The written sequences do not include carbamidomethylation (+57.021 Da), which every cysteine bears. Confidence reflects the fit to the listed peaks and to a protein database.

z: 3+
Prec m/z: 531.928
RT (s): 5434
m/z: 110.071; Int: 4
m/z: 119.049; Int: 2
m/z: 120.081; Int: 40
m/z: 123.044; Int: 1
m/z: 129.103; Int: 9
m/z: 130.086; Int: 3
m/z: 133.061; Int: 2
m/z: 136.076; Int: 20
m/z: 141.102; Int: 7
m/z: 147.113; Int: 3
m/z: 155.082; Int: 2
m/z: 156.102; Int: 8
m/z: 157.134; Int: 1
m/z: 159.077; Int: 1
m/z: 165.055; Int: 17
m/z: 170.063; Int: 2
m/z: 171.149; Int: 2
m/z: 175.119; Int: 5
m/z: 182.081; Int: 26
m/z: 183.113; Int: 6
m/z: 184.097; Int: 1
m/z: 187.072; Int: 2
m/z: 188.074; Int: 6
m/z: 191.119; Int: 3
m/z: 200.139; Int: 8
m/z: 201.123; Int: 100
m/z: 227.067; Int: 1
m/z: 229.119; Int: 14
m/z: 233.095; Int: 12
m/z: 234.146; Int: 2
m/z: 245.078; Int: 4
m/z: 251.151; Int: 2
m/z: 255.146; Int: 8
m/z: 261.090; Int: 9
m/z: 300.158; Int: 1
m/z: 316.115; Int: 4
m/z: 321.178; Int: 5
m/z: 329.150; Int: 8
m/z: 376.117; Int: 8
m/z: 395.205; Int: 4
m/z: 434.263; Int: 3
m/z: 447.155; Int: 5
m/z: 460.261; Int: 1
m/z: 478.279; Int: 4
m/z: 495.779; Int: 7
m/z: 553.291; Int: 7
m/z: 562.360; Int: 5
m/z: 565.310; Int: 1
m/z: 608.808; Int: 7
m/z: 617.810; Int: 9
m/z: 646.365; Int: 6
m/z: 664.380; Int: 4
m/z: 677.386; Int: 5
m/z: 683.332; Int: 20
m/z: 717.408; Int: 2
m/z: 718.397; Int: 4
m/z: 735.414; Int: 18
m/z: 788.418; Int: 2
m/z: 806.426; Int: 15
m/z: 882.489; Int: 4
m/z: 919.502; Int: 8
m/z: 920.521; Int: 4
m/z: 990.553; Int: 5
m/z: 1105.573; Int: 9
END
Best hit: DIMEDAIEDKLSSK
How sure: 99%
Modified residues: none
Molecular formula: C66H112N16O27S
Calculated mass: 1592.7604 Da
Intensity explained: 56%
Protein match: Syntaxin binding protein 1 (NEMVEDRAFT_v1g98056, A7RYS1)
Location: 456-469
Organism: Nematostella vectensis
Observed mass: 1592.762 Da
Peak identities: 147.11 is y1 +K | 234.15 is y2 +S | 321.18 is y3 +S | 434.26 is y4 +L | 562.36 is y5 +K | 677.39 is y6 +D | 806.43 is y7 +E | 919.50 is y8 +I | 460.26 is y8++ | 990.55 is y9 +A | 495.78 is y9++ | 1105.57 is y10 +D | 553.29 is y10++ | 617.81 is y11++ +E | 683.33 is y12++ +M | 229.12 is b2 +DI | 129.10 is y1-H2O | 130.09 is y1-NH3 | 788.42 is y7-H2O | 395.21 is y7-NH3++ | 608.81 is y11-H2O++ | 201.12 is a2 | 159.08 is int(DA-CO) | 187.07 is int(DA) | 227.07 is int(ED-H2O) | 233.10 is int(ME-CO) | 245.08 is int(ED) | 261.09 is int(ME) | 300.16 is int(DAI) | 316.12 is int(EDA) | 376.12 is int(MED) | 447.16 is int(MEDA)

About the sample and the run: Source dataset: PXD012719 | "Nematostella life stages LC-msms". Taxonomy: Nematostella vectensis. Proteolytic enzyme: trypsin. How were the spectra acquired? On Q Exactive, using HCD.